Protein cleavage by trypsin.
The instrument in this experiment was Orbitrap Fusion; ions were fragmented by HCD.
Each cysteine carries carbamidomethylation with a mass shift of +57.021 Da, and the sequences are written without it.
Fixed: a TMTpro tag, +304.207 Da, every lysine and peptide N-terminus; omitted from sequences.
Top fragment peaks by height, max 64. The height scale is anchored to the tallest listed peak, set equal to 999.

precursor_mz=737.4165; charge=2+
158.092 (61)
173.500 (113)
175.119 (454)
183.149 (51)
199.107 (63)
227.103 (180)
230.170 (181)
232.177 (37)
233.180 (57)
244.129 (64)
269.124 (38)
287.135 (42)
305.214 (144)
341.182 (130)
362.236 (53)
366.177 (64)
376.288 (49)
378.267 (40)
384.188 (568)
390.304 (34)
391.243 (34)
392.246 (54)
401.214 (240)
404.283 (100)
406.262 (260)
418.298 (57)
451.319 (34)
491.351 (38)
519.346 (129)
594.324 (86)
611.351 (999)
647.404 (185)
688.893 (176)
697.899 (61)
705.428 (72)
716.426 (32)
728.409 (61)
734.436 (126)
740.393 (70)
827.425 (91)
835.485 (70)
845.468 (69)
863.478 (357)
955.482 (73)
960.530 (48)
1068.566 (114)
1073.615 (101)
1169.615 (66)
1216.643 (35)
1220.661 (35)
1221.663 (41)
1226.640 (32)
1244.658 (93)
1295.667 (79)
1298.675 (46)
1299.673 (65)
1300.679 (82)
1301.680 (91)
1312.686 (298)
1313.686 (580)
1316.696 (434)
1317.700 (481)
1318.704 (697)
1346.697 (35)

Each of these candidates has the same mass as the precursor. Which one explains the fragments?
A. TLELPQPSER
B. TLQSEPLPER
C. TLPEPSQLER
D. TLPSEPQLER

B

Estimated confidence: firm
Labelled peaks: 158.09 -> y1-NH3 | 175.12 -> y1 | 199.11 -> internal EP-CO | 227.10 -> internal EP | 287.14 -> y2-NH3 | 305.21 -> whole tag | 378.27 -> a1 | 384.19 -> y3-NH3 | 401.21 -> y3 | 406.26 -> b1 | 491.35 -> a2 | 519.35 -> b2 | 594.32 -> y5-NH3 | 611.35 -> y5 | 647.40 -> b3 | 716.43 -> b4-H2O | 728.41 -> parent-H2O^2+ | 734.44 -> b4 | 740.39 -> y6 | 827.43 -> y7 | 835.49 -> a5 | 845.47 -> b5-H2O | 863.48 -> b5 | 955.48 -> y8 | 960.53 -> b6 | 1068.57 -> y9 | 1073.62 -> b7